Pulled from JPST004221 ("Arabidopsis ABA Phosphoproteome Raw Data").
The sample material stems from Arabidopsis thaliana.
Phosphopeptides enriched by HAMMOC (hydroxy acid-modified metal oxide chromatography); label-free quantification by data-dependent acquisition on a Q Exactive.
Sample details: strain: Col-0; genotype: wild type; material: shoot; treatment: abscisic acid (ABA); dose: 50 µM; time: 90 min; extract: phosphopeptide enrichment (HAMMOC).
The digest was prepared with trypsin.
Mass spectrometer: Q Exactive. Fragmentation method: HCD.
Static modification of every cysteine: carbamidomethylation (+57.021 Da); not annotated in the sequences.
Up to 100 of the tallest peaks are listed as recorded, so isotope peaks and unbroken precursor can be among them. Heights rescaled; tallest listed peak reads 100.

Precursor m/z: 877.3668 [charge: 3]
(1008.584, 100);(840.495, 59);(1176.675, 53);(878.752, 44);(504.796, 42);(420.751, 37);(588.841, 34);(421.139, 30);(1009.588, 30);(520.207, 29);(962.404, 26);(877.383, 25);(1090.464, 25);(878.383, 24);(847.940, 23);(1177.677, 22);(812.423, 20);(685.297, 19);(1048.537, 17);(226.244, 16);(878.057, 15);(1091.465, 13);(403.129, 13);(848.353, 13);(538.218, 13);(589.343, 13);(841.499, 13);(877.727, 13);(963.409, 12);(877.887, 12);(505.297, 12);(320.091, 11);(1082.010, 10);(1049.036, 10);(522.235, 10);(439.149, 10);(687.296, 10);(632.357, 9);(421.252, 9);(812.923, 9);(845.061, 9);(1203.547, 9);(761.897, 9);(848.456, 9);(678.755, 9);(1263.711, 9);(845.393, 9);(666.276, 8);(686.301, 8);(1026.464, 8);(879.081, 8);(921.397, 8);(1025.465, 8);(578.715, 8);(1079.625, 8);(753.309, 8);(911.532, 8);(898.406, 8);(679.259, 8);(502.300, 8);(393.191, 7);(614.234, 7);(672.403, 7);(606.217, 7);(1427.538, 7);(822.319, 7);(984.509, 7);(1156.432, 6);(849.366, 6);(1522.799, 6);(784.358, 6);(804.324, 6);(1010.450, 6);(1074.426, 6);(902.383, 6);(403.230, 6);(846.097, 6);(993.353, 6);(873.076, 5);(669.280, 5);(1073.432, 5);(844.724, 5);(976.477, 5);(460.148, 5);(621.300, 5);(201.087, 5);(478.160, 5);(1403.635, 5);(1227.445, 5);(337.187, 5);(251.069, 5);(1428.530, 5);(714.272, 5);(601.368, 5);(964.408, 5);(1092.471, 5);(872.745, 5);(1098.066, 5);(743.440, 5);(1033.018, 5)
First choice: DGM[Oxidation]SAQSEGNYAEALQNYYEAM[Oxidation]R - 99%
Molecular formula: C108H160N30O43S2
Calculated monoisotopic mass: 2629.0697 Da
Precursor error: +3.4 ppm
Matched intensity: 19%
Cleavages seen: 13 of 22
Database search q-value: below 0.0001
Organism: Arabidopsis thaliana
Precursor neutral mass: 2629.079 Da
Identified fragments:
| m/z | ion |
|---|---|
| 320.09 | b3 |
| 393.19 | y3 |
| 460.15 | b5-H2O |
| 478.16 | b5 |
| 522.24 | y4 |
| 606.22 | b6 |
| 621.30 | y5-CH4SO |
| 685.30 | y5 |
| 686.30 | y5+i |
| 784.36 | y6-CH4SO |
| 848.35 | y6 |
| 898.41 | y7-CH4SO |
| 962.40 | y7 |
| 963.41 | y7+i |
| 964.41 | y7+2i |
| 993.35 | b10 |
| 1026.46 | y8-CH4SO |
| 1073.43 | y8-NH3 |
| 1074.43 | y8-NH3+i |
| 1090.46 | y8 |
| 1091.47 | y8+i |
| 1092.47 | y8+2i |
| 1156.43 | b11 |
| 1203.55 | y9 |
| 1403.64 | y11 |
| 1427.54 | b14 |
| 1428.53 | b14+i |